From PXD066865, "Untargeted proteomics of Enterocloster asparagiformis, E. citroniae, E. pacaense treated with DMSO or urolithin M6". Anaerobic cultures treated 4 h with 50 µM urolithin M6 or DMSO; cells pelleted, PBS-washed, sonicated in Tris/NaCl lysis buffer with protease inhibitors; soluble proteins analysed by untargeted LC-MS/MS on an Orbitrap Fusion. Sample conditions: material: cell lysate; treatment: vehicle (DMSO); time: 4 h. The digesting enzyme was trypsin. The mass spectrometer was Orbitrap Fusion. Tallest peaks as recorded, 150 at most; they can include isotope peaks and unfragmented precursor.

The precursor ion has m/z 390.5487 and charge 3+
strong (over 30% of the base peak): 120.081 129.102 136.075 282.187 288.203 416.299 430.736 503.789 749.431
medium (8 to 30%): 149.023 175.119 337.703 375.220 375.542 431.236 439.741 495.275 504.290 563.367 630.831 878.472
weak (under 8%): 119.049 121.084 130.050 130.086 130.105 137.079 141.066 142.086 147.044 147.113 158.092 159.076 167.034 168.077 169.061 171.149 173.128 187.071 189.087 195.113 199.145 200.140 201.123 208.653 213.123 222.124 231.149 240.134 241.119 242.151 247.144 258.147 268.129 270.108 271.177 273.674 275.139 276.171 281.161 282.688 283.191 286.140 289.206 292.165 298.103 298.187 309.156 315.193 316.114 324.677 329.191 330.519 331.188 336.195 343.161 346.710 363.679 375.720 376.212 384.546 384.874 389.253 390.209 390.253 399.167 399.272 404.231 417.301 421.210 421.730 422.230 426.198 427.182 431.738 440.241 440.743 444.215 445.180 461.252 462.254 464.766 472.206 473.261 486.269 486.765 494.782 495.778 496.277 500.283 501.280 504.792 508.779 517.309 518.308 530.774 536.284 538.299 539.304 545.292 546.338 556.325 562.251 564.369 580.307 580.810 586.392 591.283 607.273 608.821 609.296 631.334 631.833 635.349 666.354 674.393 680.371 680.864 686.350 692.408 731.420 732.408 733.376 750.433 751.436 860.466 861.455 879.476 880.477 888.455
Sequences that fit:
#1 YKEGEFKLR (99%)
PTMs: none
Chemical formula: C54H84N14O15
Theoretical neutral mass: 1168.6241 Da
Precursor error: +0.2 ppm
Bond coverage: 8 of 8
Stretches of unproven order: none
Assignments: 175.119 -> y1, 288.203 -> y2, 416.299 -> y3, 208.653 -> y3++, 563.367 -> y4, 282.187 -> y4++, 692.408 -> y5, 346.710 -> y5++, 749.431 -> y6, 375.220 -> y6++, 878.472 -> y7, 439.741 -> y7++, 503.789 -> y8++, 336.195 -> y8+++, 292.165 -> b2, 421.210 -> b3, 607.273 -> b5, 158.092 -> y1-NH3, 271.177 -> y2-NH3, 399.272 -> y3-NH3, 200.140 -> y3-NH3++, 546.338 -> y4-NH3, 273.674 -> y4-NH3++, 674.393 -> y5-H2O, 337.703 -> y5-H2O++, 731.420 -> y6-H2O, 732.408 -> y6-NH3, 860.466 -> y7-H2O, 861.455 -> y7-NH3, 430.736 -> y7-H2O++, 494.782 -> y8-H2O++, 495.275 -> y8-NH3++, 275.139 -> b2-NH3, 384.546 -> precursor-H2O+++, 384.874 -> precursor-NH3+++, 159.076 -> internal EG-CO, 169.061 -> internal EG-H2O, 187.071 -> internal EG, 240.134 -> internal KE-H2O, 258.147 -> internal KE, 276.171 -> internal FK, 298.103 -> internal EGE-H2O, 316.114 -> internal EGE, 389.253 -> internal FKL, 120.081 -> F immonium, 136.075 -> Y immonium, 121.084 -> F immonium iso1, 137.079 -> Y immonium iso1, 282.688 -> y4++ iso1, 283.191 -> y4++ iso2, 289.206 -> y2 iso1, 375.720 -> y6++ iso1, 417.301 -> y3 iso1, 431.236 -> y7-H2O++ iso1, 431.738 -> y7-H2O++ iso2, 440.241 -> y7++ iso1, 440.743 -> y7++ iso2, 495.778 -> y8-NH3++ iso1, 496.277 -> y8-NH3++ iso2, 504.290 -> y8++ iso1, 504.792 -> y8++ iso2, 564.369 -> y4 iso1, 750.433 -> y6 iso1, 751.436 -> y6 iso2, 879.476 -> y7 iso1, 880.477 -> y7 iso2